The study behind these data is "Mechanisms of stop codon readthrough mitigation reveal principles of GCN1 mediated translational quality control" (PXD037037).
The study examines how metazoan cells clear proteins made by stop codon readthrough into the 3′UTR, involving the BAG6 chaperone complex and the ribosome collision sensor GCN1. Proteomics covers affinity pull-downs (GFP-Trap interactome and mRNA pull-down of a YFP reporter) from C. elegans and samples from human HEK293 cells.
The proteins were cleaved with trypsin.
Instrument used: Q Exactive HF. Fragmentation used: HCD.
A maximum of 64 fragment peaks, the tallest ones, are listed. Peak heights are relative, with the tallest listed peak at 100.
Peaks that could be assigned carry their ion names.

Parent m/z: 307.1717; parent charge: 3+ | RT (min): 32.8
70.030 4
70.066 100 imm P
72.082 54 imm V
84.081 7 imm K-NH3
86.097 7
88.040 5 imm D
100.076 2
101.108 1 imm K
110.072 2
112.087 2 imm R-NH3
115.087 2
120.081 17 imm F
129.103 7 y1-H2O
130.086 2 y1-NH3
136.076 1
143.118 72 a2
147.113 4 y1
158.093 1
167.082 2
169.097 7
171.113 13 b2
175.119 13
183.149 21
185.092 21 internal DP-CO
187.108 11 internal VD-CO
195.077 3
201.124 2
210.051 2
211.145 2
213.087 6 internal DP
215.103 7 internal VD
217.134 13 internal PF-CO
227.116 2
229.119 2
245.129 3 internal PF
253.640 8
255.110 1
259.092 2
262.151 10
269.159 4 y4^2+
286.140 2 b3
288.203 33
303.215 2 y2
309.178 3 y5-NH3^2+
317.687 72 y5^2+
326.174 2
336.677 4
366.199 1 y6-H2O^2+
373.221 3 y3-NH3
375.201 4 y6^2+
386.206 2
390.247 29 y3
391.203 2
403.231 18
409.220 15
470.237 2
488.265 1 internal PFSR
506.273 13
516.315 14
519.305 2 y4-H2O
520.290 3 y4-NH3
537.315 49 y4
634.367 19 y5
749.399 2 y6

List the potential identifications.
AVDPFSRK, 99%

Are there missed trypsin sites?
Number missed: 1, directly after R7.

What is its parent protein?
Small ribosomal subunit protein eS1 (rps-3A, P48154, Caenorhabditis elegans), residues 19 to 26.

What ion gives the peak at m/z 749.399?
At m/z 749.399 the ion is y6, which denotes the last 6 residues (DPFSRK), charge 1+.

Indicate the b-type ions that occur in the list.
b2 and b3.